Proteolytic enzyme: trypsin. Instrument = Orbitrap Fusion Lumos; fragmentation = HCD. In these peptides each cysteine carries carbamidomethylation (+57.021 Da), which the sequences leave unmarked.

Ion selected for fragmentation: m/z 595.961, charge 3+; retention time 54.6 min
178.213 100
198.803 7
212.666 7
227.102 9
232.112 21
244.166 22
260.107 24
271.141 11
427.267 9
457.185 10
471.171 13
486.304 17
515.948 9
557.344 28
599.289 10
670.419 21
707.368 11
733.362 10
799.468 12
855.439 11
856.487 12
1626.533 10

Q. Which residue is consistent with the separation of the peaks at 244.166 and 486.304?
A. The distance between the peaks is 242.138, which fits the residue mass of lysine (K) with a diglycine remnant of ubiquitin, 242.138.

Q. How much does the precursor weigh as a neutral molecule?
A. Taking the proton mass 1.00728 off the m/z and then multiplying by 3 gives 1784.861 Da.

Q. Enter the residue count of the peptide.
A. Length: 15 residues.

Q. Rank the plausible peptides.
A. CVLPEEDSGELAK(gg)PK
How sure: 0.99

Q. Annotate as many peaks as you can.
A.
* 227.102 = internal-PE
* 232.112 = a2
* 244.166 = y2
* 260.107 = b2
* 427.267 = internal-LAK(gg)
* 471.171 = internal-PEED
* 486.304 = y3
* 557.344 = y4
* 599.289 = b5
* 670.419 = y5
* 799.468 = y6
* 856.487 = y7

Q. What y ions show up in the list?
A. y2, y3, y4, y5, y6 and y7.

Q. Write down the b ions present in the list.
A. b2 and b5.